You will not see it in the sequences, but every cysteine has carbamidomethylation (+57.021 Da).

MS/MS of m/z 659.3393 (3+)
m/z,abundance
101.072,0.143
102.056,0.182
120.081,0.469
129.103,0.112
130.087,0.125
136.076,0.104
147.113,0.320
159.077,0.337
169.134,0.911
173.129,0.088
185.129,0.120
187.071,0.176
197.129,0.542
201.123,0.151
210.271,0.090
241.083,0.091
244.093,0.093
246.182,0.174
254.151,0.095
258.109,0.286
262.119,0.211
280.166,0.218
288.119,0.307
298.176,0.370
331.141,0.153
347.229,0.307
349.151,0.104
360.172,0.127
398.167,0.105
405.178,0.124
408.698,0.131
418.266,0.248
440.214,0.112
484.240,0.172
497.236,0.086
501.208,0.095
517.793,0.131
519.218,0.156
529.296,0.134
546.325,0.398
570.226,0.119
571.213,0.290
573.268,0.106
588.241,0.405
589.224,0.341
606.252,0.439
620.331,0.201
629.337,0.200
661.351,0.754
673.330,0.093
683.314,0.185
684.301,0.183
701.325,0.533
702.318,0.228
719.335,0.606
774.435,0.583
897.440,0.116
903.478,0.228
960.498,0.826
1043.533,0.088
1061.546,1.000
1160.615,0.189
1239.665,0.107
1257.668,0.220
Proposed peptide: QEFNSLPVTGELDQATVK
Conf.: very strong
Elemental formula: C86H138N22O31
Calculated monoisotopic mass: 1974.9898 Da
Precursor error: +3.2 ppm
Bond coverage: 16 of 17
Neutral mass: 1974.996 Da
Peptide ends: one end was not made by the enzyme
Residues the ladder does not order: Q1-E2
Peak assignments: a1 = 101.072; immonium E = 102.056; immonium F = 120.081; y1-H2O = 129.103; y1-NH3 = 130.087; y1 = 147.113; int(TG) = 159.077; int(PV-CO) = 169.134; int(GE) = 187.071; int(PV) = 197.129; y4-NH3++ = 201.123; b2-NH3 = 241.083; int(DQ) = 244.093; y2 = 246.182; b2 = 258.109; int(FN) = 262.119; int(SLP-H2O) = 280.166; int(TGE) = 288.119; int(SLP) = 298.176; int(FNS-H2O) = 331.141; y3 = 347.229; int(FNS) = 349.151; b3 = 405.178; y4 = 418.266; int(PVTGE) = 484.240; b4-H2O = 501.208; b4 = 519.218; y5-NH3 = 529.296; y5 = 546.325; b5-H2O = 588.241; b5-NH3 = 589.224; b5 = 606.252; y12-H2O++ = 620.331; y12++ = 629.337; y6 = 661.351; b6-H2O = 701.325; b6 = 719.335; y7 = 774.435; b8-H2O = 897.440; y8 = 903.478; y9 = 960.498; y10-H2O = 1043.533; y10 = 1061.546; y11 = 1160.615; y12-H2O = 1239.665; y12 = 1257.668

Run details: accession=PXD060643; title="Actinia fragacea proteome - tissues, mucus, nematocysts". The specimen is from Actinia fragacea. Proteins were subjected to digestion with trypsin. Mass spectrometer Q Exactive HF, fragmentation HCD.